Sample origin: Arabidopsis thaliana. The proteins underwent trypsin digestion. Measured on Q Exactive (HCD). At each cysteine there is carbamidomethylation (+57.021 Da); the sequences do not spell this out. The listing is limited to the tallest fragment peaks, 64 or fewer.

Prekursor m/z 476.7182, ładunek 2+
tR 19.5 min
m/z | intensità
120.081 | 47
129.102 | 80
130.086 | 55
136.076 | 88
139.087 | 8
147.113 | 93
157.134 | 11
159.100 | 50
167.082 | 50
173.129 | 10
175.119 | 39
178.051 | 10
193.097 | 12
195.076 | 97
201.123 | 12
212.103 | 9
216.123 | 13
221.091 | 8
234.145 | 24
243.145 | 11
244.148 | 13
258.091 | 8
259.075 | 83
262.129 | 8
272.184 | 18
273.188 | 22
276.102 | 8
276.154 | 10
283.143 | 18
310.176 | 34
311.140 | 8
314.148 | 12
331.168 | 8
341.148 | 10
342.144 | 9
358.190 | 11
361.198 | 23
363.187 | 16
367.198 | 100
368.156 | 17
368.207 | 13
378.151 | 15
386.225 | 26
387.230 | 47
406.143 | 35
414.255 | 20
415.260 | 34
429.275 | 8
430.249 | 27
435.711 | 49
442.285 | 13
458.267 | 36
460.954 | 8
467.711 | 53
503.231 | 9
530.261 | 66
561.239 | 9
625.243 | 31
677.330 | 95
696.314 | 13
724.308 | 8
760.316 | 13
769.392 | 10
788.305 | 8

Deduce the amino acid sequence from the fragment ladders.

Neutral mass 951.422 Da (precursor m/z 476.7182, 2+).

In the y series, reading runs from the C-terminus and begins at water plus a proton (19.018):
y1 147.113: +128.095 = K
y2 310.176: +163.063 = Y
y3 367.198: +57.022 = G
y4 530.261: +163.063 = Y
y5 677.330: +147.069 = F
Whole peptide (MH+) minus the last y ion: 275.10 = a mass that would fit M(+15.99) + Q

Putting the steps together: (275.10 Da)FYGYK. This is not a full sequence.

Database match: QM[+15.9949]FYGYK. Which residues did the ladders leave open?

275.10: QM[+15.9949], 275.094 by calculation
Calculated mass 951.416 Da; observed 951.422 Da.

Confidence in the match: good
Peaks accounted for: imm F (120.081) | y1-H2O (129.102) | y1-NH3 (130.086) | imm Y (136.076) | y1 (147.113) | YG-CO internal (193.097) | b2-CH4SO (212.103) | YG internal (221.091) | b2-H2O (258.091) | b2-NH3 (259.075) | b2 (276.102) | FY-CO internal (283.143) | y2 (310.176) | FY internal (311.140) | y3 (367.198) | b3-NH3 (406.143) | precursor-H2O²⁺ (467.711) | y4 (530.261) | b5-H2O (625.243) | y5 (677.330) | b6-H2O (788.305)